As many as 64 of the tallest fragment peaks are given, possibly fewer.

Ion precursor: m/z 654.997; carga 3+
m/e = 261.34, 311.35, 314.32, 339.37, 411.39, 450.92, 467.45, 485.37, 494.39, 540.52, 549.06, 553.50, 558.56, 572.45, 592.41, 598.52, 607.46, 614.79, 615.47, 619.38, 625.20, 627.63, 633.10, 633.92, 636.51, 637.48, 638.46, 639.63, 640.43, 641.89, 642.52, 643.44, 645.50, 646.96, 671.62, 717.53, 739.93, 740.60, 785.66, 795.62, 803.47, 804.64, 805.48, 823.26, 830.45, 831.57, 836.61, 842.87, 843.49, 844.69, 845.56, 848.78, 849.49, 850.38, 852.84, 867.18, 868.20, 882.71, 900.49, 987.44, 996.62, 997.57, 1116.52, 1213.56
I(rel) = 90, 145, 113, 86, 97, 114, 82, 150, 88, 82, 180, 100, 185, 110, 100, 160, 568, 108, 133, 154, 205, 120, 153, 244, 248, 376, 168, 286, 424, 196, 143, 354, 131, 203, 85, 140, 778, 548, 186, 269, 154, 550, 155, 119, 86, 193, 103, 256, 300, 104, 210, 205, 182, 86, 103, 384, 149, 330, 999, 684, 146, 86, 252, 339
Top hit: QAGVEPVADEHILLDDNK
Estimated confidence: 99%
Alternative assignments: -
Intensity explained: 23%
Backbone bonds with an ion: 9 of 17
Measured neutral mass: 1961.969 Da
Stretches of unproven order: Q1-A2, G3-V4, P6-V7, A8-D9, L13-D16, N17-K18
Annotated peaks:
  261.34 y2
  485.37 b5
  549.06 y9++
  641.89 y11++
  717.53 y6
  739.93 y13++
  804.64 y14++
  830.45 y7
  867.18 b9
  868.20 b9 isotope
  882.71 y16++
  996.62 b10
  997.57 b10 isotope

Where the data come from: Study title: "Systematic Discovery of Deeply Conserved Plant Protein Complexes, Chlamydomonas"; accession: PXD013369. Taxonomy: Chlamydomonas reinhardtii. Conditions of this sample: run type: fraction series; material: whole cells; fraction: 50. The protease here was trypsin. Note that fragmentation was by CID. Fragment masses are of low resolution, good to about 0.5 m/z.